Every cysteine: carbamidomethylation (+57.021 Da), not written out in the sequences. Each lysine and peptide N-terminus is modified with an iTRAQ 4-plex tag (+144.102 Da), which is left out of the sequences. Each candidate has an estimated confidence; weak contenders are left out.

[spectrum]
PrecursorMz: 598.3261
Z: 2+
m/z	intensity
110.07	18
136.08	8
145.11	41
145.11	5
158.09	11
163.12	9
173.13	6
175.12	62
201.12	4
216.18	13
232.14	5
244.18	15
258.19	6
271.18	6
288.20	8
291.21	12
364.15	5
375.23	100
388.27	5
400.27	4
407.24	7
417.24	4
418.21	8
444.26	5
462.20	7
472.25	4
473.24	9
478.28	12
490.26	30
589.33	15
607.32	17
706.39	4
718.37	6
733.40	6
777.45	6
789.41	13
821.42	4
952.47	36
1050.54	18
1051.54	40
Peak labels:
ion	m/z
y1	175.12
y2	288.20
y3	375.23
y4	490.26
y5	589.33
y6	718.37
y7	789.41
y8	952.47
b1	244.18
b2	407.24
b3	478.28
b4	607.32
b5	706.39
b6	821.42
y1-NH3	158.09
y2-NH3	271.18
y4-H2O	472.25
y4-NH3	473.24
a1	216.18
SL-CO internal	173.13
SL internal	201.12
YAE internal	364.15
immonium Y	136.08
whole tag	145.11
Peptide candidates:
* VYAEVN[+0.9840]SLR - 99%
Mass error: +0.8 ppm
Bond coverage: 8 of 8
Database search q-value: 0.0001
Source protein: Casein kinase II subunit alpha' (Csnk2a2, O54833)

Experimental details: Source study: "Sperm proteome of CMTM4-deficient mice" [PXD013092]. Origin (species): Mus musculus. Conditions of this sample: material: sperm; itraq mix: Cmtm4 knockout and wild type. Digestion: trypsin. The instrument was Q Exactive.